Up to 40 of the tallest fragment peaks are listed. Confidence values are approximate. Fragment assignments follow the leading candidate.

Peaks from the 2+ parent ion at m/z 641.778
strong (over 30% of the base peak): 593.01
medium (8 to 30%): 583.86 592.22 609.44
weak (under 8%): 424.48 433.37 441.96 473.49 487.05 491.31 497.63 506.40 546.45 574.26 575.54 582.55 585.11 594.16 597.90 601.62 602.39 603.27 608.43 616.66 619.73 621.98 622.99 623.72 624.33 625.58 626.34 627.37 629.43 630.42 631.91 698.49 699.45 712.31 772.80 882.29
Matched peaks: y4 473.49; y6 +PQ 698.49; b4 585.11; b4-H3PO4 487.05; b6-H3PO4 712.31; p-H3PO4++ 593.01; y6 13C 699.45
Potential peptides:
1. [+42.0106]-MEDS[+79.9663]PQGLKR | 99%
Formula: C49H84N15O21PS
Intensity explained: 45%
Cleavages seen: 2 of 9
Protein's organism: Arabidopsis thaliana

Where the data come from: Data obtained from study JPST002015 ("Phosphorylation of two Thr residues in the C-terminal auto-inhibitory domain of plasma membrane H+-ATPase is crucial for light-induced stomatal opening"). The sample is from Arabidopsis thaliana. Guard cell protoplasts stopped with TCA; urea lysis, reduction/alkylation, Lys-C/trypsin digestion, phosphopeptide enrichment by HAMMOC (lactic acid-modified titania); nanoLC-MS/MS on C18, LTQ-Orbitrap, DDA top-10. Conditions of this sample: material: guard cell protoplasts; extract: phosphopeptides (HAMMOC enrichment). Protease: trypsin. Data were collected on LTQ Orbitrap. Fragment m/z values are accurate only to about 0.5.